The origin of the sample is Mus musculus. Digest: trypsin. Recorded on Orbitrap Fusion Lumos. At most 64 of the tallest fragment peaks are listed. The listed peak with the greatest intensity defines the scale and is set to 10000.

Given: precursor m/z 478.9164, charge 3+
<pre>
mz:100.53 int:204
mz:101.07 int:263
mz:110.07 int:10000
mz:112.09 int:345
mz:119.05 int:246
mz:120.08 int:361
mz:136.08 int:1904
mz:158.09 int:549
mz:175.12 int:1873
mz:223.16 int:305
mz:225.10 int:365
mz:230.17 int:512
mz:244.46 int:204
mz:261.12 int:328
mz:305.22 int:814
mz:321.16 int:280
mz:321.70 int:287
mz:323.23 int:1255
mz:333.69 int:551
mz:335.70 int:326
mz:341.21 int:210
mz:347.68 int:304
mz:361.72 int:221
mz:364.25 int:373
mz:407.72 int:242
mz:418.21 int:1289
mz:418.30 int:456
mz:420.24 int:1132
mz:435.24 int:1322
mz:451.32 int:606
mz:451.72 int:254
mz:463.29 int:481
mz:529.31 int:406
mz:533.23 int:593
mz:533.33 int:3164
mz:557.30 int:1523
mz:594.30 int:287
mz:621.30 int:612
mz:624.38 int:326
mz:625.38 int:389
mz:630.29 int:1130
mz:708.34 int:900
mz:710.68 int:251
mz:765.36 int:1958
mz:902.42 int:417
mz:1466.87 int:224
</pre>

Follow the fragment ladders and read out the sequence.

Precursor: m/z 478.9164; charge: 3+; neutral mass: 1433.727 Da.

For the y series, read from the C-terminus and start from water plus a proton (19.018):
y1 175.12: +156.10 = R
y3 435.24: +260.12 = a gap, perhaps L/I + M(+15.99), or P + Y
y 621.30: +186.06 = a gap, perhaps W, or A + D, or E + G
y 708.34: +87.04 = S
y 765.36: +57.02 = G
y 902.42: +137.06 = H
End of the y ladder to MH+: 532.31 = a gap, perhaps D + L/I, or E + V, or M + P, after taking off the terminal +304.21

b ions in order from the N-terminus, measured from a proton (1.007):
b1 418.30: +417.29 = L/I with the terminal +304.21
b2 533.33: +115.03 = D

Reading, N- to C-terminus: (tmtpro)-LDHGS<gap 186.06><gap 260.12>R (unresolved stretches are given as masses). L stands for leucine or isoleucine, which have the same mass.

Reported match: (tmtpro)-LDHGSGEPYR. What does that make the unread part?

186.06: GE, 186.064 by calculation
260.12: PY, 260.116 by calculation
Whole peptide: calculated 1433.722 Da, measured 1433.727.

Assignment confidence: very strong
Peaks accounted for: {"110.07": "immonium H", "112.09": "immonium R-NH3", "136.08": "immonium Y", "158.09": "y1-NH3", "175.12": "y1", "261.12": "int. PY", "305.22": "tag ion", "321.16": "y2-NH3", "335.70": "b3(2+)", "407.72": "b5(2+)", "418.21": "y3-NH3", "418.30": "b1", "435.24": "y3", "451.72": "y8(2+)", "533.33": "b2", "621.30": "y5", "708.34": "y6", "765.36": "y7", "902.42": "y8"}